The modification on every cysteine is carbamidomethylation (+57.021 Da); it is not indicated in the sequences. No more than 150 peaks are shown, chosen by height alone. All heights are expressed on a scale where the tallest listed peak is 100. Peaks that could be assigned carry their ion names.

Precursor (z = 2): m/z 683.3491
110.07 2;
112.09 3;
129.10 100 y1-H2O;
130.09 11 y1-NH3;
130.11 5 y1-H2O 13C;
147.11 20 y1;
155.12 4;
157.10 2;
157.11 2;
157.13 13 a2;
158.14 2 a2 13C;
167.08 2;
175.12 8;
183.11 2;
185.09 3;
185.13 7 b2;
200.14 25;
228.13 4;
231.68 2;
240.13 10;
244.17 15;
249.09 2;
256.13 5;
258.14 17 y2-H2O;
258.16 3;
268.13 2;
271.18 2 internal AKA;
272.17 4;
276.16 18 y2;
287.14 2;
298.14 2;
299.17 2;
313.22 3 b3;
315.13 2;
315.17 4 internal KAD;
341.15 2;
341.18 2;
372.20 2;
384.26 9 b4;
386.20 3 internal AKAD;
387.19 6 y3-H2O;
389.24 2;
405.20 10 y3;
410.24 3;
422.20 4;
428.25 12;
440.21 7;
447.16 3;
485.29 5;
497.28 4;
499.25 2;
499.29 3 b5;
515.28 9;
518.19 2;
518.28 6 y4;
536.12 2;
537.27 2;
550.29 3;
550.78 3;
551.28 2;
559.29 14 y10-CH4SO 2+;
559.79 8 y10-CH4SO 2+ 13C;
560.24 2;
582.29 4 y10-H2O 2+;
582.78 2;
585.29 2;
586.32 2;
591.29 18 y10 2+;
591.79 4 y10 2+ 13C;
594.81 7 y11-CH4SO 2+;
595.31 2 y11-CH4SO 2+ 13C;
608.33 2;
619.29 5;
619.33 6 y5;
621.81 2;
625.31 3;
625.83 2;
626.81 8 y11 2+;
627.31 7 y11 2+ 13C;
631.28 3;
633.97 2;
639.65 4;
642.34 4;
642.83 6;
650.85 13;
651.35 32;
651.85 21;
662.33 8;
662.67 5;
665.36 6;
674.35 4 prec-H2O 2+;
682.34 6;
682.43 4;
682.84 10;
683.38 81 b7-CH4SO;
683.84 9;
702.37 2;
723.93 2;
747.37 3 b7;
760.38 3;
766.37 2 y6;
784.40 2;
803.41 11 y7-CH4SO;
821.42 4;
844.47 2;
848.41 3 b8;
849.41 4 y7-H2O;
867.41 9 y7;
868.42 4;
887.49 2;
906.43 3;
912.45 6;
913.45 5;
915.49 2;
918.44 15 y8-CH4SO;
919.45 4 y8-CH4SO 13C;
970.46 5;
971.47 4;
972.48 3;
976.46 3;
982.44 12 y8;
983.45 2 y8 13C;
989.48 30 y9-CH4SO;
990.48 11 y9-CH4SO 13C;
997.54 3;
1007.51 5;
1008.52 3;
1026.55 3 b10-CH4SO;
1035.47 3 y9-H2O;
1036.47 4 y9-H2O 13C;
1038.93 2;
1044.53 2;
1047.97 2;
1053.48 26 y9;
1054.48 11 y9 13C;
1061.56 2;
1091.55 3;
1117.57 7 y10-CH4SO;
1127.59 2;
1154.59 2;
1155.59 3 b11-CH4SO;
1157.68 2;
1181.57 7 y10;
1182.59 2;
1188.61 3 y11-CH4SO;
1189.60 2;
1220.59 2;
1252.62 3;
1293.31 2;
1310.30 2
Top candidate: IAKADTM[+15.9949]TLEEK, 99%
Modifications: oxidation on M7
Elemental formula: C57H100N14O22S
Cleavages seen: 11 of 11
Species: Homo sapiens
Observed mass: 1364.684 Da
Residues the ladder does not order: none

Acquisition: Species sampled: Homo sapiens. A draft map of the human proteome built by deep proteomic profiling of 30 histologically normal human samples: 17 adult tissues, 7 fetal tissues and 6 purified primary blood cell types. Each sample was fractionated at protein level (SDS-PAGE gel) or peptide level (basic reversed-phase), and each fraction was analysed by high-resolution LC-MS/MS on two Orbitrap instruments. Sample conditions: clinical group: histologically normal; time: adult; material: frontal cortex; extract: basic reversed-phase peptide fractionation; method: basic reversed-phase fractionation, LTQ Orbitrap Elite; fraction: 11. Fragmentation type: HCD.